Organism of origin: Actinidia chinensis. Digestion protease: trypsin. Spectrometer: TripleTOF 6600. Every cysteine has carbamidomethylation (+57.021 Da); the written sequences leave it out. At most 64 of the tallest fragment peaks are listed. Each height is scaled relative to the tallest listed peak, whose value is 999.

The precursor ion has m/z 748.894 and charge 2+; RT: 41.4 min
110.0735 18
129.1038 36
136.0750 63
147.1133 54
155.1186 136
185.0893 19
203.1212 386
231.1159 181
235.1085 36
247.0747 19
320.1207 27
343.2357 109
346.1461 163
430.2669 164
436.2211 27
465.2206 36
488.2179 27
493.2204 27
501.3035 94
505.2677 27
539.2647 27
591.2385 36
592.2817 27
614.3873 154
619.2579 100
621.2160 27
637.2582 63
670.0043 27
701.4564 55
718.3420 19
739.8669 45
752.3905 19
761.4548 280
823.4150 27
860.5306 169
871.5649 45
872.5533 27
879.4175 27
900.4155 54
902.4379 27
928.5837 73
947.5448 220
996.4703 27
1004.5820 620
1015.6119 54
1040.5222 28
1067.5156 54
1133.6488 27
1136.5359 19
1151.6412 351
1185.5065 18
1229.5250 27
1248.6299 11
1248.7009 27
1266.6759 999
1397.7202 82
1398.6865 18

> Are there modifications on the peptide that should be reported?
No, nothing to report.

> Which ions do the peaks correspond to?
147.1133 (y1 +K), 343.2357 (y3 +PV), 430.2669 (y4 +S), 501.3035 (y5 +A), 614.3873 (y6 +L), 761.4548 (y7 +F), 860.5306 (y8 +V), 947.5448 (y9 +S), 1004.5820 (y10 +G), 1151.6412 (y11 +F), 1266.6759 (y12 +D), 1397.7202 (y13 +M), 231.1159 (b2 +VM), 346.1461 (b3 +D), 493.2204 (b4 +F), 637.2582 (b6 +GS), 996.4703 (b9 +VFL), 1067.5156 (b10 +A), 129.1038 (y1-H2O), 1133.6488 (y11-H2O), 619.2579 (b6-H2O), 1136.5359 (b11-H2O), 203.1212 (a2), 465.2206 (a4), 247.0747 (MD internal)

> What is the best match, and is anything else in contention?
VMDFGSVFLASPVK
Confidence: 0.99

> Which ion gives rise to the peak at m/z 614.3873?
The peak at m/z 614.3873 belongs to y6, i.e. the last 6 residues (LASPVK), charge 1+.

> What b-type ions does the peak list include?
b2, b3, b4, b6, b9 and b10.

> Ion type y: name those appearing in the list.
y1, y3, y4, y5, y6, y7, y8, y9, y10, y11, y12 and y13.